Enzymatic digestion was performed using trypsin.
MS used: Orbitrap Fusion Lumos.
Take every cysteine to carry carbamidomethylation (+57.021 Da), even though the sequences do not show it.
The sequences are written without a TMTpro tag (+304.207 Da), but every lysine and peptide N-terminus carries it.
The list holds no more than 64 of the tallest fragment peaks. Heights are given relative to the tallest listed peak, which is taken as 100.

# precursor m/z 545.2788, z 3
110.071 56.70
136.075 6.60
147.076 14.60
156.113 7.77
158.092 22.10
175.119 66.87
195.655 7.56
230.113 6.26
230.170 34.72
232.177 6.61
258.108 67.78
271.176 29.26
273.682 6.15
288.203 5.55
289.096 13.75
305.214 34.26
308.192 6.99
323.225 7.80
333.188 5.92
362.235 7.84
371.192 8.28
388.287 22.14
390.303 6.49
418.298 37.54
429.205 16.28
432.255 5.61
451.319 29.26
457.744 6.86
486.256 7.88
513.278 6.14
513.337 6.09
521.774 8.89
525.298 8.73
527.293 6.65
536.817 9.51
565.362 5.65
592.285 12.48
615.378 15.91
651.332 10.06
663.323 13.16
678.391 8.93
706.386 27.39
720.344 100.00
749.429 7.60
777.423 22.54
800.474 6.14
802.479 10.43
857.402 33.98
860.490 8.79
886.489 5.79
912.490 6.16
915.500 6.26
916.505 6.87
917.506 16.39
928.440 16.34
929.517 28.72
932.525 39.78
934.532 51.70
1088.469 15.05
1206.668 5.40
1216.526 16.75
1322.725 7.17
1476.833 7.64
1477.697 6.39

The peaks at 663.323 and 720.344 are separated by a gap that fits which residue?
The match is glycine (G): gap 57.021, residue mass 57.021.

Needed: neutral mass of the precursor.
M = (m/z − 1.00728) × 3 = 1632.815 Da.

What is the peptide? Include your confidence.
IQCAHGACVASR
Reliability: 99%
Competing matches: none

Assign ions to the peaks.
- immonium H, 110.071
- y1-NH3, 158.092
- y1, 175.119
- int QC, 289.096
- tag ion, 305.214
- y3, 333.188
- a1, 390.303
- b1, 418.298
- y8 2+, 429.205
- y4, 432.255
- b5 2+, 457.744
- b6 2+, 486.256
- b7 2+, 521.774
- y5, 592.285
- y6, 663.323
- a3, 678.391
- b3, 706.386
- y7, 720.344
- a4, 749.429
- b4, 777.423
- y8, 857.402
- y9, 928.440
- y10, 1088.469
- y11, 1216.526